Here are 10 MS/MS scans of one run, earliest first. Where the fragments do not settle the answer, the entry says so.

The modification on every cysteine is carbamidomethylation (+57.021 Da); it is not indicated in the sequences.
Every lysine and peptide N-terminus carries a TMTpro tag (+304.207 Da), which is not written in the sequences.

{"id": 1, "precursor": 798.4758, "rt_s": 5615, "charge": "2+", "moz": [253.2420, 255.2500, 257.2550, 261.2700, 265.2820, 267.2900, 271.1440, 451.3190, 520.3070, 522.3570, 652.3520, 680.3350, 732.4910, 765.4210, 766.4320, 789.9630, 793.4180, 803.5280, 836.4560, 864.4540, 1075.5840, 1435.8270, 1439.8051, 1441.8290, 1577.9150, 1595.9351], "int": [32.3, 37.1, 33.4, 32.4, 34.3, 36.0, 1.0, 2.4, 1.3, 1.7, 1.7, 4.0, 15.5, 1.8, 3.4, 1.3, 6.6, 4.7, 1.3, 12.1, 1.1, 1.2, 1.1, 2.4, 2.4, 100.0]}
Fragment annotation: 451.3190 y1, 520.3070 b2, 522.3570 y2, 680.3350 b3, 732.4910 y4, 765.4210 a4, 789.9630 p-NH3 2+, 793.4180 b4, 803.5280 y5, 836.4560 a5, 864.4540 b5, 1595.9351 p
Sequence: TNCLAPLAK
Reliability: good
Precursor mass error: +0.5 ppm

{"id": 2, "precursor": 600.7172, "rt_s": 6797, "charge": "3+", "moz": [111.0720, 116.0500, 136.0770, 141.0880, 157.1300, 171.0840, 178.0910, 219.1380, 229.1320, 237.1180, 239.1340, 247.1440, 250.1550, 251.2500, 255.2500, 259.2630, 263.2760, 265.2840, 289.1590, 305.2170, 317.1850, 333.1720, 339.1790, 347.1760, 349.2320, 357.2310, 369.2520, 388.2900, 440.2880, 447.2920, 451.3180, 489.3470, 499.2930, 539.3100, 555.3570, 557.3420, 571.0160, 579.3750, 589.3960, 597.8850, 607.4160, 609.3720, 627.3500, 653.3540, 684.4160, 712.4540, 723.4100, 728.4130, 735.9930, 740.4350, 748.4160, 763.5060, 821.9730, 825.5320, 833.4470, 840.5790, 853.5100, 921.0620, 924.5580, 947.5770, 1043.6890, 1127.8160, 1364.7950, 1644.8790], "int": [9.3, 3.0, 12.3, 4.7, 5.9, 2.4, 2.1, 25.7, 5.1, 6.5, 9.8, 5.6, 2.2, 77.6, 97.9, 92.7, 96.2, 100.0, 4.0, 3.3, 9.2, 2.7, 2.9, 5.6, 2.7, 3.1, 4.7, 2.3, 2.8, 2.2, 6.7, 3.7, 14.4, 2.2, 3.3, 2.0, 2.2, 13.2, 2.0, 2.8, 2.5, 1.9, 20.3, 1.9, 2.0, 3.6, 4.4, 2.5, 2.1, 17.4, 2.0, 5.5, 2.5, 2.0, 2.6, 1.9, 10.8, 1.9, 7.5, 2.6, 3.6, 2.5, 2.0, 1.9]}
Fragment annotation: 250.1550 b2 2+, 451.3180 y1, 499.2930 b2, 579.3750 y3, 627.3500 b3, 723.4100 b4-NH3, 740.4350 b4, 763.5060 y5, 853.5100 b5, 924.5580 b6, 1043.6890 y8-NH3
Sequence: GHQLLALAIGAK
Reliability: good
Precursor mass error: +1.1 ppm

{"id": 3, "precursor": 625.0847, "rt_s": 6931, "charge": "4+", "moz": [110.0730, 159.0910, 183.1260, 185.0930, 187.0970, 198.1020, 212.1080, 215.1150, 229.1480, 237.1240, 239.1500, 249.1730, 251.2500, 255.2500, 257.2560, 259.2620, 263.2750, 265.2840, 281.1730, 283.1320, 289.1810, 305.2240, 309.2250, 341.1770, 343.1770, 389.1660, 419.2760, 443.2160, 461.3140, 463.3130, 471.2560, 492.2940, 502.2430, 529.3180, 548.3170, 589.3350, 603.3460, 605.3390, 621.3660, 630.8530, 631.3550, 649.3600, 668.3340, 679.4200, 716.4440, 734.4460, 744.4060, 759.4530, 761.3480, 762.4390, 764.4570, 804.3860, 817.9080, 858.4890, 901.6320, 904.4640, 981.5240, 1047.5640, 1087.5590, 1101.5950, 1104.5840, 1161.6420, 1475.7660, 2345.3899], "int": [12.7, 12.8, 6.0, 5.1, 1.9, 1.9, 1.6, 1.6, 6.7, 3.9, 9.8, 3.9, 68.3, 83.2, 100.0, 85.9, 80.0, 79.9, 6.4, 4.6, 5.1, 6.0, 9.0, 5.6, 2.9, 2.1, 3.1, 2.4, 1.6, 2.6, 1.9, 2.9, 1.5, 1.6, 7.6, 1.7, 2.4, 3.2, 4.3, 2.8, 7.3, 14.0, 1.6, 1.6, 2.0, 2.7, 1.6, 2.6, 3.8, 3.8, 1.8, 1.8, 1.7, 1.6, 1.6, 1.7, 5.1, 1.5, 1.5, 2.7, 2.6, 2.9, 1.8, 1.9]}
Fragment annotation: 159.0910 immonium W, 548.3170 b2, 621.3660 a3, 630.8530 y8 2+, 631.3550 b3-H2O, 649.3600 b3, 734.4460 a4, 762.4390 b4, 817.9080 y11 2+, 1161.6420 y7
Sequence: WGTLTDCVVMRDPQT(-18.01)K
Reliability: speculative
Also possible: WGTLTDCVVMRD(-18.01)PQTK (speculative)

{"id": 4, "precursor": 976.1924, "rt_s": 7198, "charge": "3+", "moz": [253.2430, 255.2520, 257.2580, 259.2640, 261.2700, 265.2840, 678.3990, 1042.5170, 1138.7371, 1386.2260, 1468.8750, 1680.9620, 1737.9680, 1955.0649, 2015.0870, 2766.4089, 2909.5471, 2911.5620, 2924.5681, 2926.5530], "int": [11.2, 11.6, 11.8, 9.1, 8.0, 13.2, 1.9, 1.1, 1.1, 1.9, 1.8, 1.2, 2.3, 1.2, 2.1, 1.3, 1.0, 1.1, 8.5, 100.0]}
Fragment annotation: 678.3990 y7 2+, 1042.5170 b6, 1138.7371 y5, 1468.8750 y8, 1680.9620 y10, 1737.9680 y11, 2926.5530 p
Sequence: SEYNIMFGPDICGPGTKK
Reliability: good
Precursor mass error: +0.1 ppm

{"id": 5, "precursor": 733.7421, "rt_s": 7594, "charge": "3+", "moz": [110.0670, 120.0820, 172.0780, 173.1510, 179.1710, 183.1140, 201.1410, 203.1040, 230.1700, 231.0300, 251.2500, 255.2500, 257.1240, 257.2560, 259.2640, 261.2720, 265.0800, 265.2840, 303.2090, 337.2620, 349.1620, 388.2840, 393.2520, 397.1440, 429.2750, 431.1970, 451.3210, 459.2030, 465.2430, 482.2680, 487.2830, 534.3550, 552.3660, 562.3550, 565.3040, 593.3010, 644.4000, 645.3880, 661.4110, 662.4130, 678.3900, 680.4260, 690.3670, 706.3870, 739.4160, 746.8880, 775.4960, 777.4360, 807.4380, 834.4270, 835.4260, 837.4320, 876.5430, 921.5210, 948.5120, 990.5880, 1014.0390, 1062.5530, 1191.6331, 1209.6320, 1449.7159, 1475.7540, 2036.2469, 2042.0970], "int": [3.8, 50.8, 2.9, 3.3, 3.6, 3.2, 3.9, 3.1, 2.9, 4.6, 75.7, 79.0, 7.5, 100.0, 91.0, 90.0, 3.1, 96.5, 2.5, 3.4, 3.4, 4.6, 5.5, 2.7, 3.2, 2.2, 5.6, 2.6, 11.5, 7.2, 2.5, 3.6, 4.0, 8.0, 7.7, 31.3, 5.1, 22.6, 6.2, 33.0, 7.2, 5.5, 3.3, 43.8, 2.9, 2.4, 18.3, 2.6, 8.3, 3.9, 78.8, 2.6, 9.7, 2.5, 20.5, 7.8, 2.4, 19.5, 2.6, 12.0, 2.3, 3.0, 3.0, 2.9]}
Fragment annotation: no assignments
Sequence: none found

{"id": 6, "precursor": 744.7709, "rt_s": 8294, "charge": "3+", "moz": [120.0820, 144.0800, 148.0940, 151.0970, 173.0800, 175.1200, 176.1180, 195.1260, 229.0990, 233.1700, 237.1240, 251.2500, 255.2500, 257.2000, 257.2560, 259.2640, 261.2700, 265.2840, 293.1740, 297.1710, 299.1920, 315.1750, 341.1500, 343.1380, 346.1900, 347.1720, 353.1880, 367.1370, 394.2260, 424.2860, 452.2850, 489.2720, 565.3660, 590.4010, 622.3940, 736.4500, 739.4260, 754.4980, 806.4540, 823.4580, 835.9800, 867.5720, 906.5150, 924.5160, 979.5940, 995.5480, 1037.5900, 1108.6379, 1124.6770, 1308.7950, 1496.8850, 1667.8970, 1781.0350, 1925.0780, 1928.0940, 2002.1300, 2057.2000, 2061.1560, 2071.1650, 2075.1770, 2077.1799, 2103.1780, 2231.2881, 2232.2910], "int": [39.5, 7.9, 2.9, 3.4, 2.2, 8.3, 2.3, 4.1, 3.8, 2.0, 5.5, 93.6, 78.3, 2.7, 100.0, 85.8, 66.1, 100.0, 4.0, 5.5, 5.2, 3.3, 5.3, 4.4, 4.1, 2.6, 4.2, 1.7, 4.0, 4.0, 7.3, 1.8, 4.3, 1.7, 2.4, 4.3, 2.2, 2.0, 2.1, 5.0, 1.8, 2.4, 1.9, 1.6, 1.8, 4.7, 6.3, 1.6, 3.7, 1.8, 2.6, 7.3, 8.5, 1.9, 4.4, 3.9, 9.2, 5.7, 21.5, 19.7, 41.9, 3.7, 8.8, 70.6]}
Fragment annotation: 120.0820 immonium F, 175.1200 y1, 424.2860 a1, 452.2850 b1, 565.3660 b2, 590.4010 y2-NH3, 622.3940 b3, 754.4980 y3, 823.4580 b5, 867.5720 y4, 906.5150 b6-H2O, 924.5160 b6, 979.5940 y5-NH3, 995.5480 b7, 1108.6379 b8, 1124.6770 y6, 1308.7950 y8, 1496.8850 y10, 1781.0350 y13
Sequence: FIGNSTAIQELFKR
Reliability: good
Precursor mass error: -0.7 ppm

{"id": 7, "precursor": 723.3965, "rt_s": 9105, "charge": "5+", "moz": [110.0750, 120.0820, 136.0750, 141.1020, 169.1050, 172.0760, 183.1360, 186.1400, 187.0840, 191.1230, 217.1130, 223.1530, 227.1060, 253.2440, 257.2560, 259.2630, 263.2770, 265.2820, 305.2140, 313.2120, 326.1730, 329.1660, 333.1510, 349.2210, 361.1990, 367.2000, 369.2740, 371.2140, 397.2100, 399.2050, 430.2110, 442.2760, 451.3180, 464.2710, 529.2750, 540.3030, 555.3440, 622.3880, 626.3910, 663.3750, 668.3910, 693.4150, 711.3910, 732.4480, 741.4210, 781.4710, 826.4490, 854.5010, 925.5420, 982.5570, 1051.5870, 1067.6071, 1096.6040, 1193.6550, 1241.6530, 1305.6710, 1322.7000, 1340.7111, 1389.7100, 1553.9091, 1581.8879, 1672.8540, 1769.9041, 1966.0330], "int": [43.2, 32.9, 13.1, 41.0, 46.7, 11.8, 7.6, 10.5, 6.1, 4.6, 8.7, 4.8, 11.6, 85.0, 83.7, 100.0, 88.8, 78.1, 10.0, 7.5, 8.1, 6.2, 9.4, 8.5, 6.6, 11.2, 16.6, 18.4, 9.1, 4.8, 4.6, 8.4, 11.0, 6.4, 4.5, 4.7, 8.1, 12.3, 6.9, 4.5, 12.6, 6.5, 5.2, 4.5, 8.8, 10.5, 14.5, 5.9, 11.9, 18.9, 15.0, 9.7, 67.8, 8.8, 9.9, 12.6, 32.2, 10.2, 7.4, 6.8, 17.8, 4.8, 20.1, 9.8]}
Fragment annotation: 120.0820 immonium F, 305.2140 intact tag, 371.2140 b4 2+, 442.2760 b1, 451.3180 y1, 529.2750 internal-PAFNV, 540.3030 b8-NH3 2+, 622.3880 y3, 626.3910 b3, 693.4150 y4, 711.3910 b11 2+, 741.4210 b4, 854.5010 b5, 925.5420 b6, 982.5570 b7, 1096.6040 b8, 1193.6550 b9, 1241.6530 y10, 1305.6710 b10-NH3, 1322.7000 b10, 1340.7111 y11, 1672.8540 y14, 1769.9041 y15, 1966.0330 y17
Sequence: HIADLAGNPEVILPVPAFNVIN(-17.03)GGSHAGNK
Reliability: tentative
Also possible: HIADLAGNPEVILPVPAFN(-17.03)VINGGSHAGNK (speculative)

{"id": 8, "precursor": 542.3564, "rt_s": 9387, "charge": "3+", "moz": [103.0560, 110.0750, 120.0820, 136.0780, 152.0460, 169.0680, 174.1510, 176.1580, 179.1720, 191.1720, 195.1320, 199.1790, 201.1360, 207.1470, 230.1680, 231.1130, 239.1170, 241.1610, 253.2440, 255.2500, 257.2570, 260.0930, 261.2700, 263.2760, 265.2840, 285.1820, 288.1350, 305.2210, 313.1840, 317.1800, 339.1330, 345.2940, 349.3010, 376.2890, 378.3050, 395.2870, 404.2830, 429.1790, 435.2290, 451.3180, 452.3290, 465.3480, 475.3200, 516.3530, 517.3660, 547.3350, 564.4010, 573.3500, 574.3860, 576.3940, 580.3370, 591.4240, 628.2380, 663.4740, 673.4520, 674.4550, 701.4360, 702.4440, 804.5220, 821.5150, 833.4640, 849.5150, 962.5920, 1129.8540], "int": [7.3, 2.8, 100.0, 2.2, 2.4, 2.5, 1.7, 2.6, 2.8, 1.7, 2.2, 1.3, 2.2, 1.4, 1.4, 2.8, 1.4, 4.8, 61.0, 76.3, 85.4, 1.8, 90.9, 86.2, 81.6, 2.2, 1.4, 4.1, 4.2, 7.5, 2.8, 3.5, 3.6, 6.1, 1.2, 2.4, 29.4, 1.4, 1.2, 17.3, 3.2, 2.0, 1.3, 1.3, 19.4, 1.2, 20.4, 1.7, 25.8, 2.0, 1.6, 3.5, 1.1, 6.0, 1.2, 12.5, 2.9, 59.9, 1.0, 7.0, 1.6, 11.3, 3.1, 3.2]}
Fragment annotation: 120.0820 immonium F, 376.2890 a1, 404.2830 b1, 451.3180 y1, 517.3660 b2, 564.4010 y2, 574.3860 b3, 663.4740 y3, 702.4440 b4, 821.5150 a5, 849.5150 b5, 962.5920 b6
Sequence: VLGQFLVLK
Reliability: firm
Precursor mass error: -6.1 ppm

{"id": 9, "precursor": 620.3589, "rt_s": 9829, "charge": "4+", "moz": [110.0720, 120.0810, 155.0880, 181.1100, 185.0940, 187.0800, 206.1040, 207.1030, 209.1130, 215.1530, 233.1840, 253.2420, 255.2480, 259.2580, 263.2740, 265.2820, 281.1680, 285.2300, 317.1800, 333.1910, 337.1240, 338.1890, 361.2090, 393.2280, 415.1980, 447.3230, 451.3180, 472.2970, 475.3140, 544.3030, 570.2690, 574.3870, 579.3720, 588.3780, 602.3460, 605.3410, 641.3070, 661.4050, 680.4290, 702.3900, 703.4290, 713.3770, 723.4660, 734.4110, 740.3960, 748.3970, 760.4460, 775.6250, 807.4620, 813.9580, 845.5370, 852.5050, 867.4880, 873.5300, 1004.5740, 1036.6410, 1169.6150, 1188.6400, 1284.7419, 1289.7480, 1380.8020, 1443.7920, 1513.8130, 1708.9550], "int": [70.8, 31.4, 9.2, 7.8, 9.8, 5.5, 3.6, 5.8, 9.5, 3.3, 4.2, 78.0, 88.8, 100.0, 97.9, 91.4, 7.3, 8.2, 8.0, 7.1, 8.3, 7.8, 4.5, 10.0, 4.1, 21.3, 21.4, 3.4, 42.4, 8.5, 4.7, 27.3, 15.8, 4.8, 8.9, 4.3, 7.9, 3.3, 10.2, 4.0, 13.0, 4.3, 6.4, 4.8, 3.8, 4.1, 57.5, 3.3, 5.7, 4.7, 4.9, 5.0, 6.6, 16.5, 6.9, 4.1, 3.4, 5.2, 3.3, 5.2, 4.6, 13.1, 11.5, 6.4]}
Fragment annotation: 110.0720 immonium H, 447.3230 a2, 451.3180 y1, 475.3140 b2, 574.3870 b3, 579.3720 y2, 680.4290 y3, 703.4290 b4, 748.3970 b12-H2O 2+, 760.4460 b5, 813.9580 b13 2+, 845.5370 a6, 852.5050 y5, 873.5300 b6, 1004.5740 b7, 1036.6410 y7, 1188.6400 b9-H2O, 1513.8130 b12
Sequence: GIVEGLMTTVHAITATQK
Reliability: firm
Precursor mass error: -4.3 ppm

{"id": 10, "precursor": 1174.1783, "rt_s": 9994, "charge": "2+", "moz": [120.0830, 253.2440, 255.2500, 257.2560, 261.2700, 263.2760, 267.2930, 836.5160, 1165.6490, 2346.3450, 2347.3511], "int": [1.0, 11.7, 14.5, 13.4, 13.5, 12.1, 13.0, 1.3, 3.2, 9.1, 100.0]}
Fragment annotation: 120.0830 immonium F, 836.5160 b5, 1165.6490 p-NH3 2+, 2347.3511 p
Sequence: AVTFIGNSTAIQELFK
Reliability: tentative

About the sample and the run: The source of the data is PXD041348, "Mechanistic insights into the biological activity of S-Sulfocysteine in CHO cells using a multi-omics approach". Species sampled: Cricetulus griseus. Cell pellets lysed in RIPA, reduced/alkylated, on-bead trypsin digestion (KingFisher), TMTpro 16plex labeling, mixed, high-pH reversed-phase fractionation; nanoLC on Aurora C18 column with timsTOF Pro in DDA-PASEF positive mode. Sample details: run type: fraction series; strain: CHO-K1 GS; material: cells; extract: tryptic peptides, high pH reversed-phase fraction; fraction: fraction 4. For digestion, trypsin was used. MS instrument: timsTOF Pro.